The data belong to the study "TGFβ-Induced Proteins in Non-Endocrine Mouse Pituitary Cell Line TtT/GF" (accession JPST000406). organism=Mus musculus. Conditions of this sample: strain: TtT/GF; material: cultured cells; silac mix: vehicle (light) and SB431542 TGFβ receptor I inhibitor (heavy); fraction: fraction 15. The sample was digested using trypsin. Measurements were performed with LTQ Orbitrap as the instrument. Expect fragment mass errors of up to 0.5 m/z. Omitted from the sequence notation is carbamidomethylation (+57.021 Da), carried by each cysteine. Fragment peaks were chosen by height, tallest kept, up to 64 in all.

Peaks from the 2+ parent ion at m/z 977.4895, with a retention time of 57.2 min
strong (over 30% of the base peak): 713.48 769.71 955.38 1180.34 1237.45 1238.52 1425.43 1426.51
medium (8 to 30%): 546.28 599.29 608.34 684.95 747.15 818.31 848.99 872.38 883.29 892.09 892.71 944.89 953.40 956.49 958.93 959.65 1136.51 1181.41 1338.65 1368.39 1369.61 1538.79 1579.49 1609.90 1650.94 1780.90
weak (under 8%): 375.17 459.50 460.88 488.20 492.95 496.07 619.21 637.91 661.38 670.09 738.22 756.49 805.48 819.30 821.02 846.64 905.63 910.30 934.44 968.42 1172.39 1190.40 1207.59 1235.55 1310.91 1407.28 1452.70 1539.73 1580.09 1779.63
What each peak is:
ion	m/z
y3	375.17
y4	488.20
y6	747.15
y7	818.31
y8	955.38
y10	1180.34
y11	1237.45
y11^2+	619.21
y12	1368.39
y12^2+	684.95
y13	1425.43
y13^2+	713.48
y14	1538.79
y14^2+	769.71
y15	1609.90
y15^2+	805.48
y16^2+	848.99
y17^2+	892.09
b12	1136.51
b13	1207.59
b14	1338.65
b16	1579.49
b18	1779.63
y17-18^2+	883.29
b13-17	1190.40
precursor-18^2+	968.42
y7 isotope	819.30
y8 isotope	956.49
y10 isotope	1181.41
y11 isotope	1238.52
y13 isotope	1426.51
y14 isotope	1539.73
Matches:
1. VASSALGMGPQHAMQIAER [secure, 99%]
PTMs: none
Formula: C81H136N26O26S2
Monoisotopic mass: 1952.9561 Da
Explained intensity: 74%
Protein: DNA topoisomerase 3-beta-1 (Top3b, Q9Z321)
Protein positions: 309-327
Species: Mus musculus
Residues whose order the peaks leave open: V1-A2, P10-Q11, A17-E18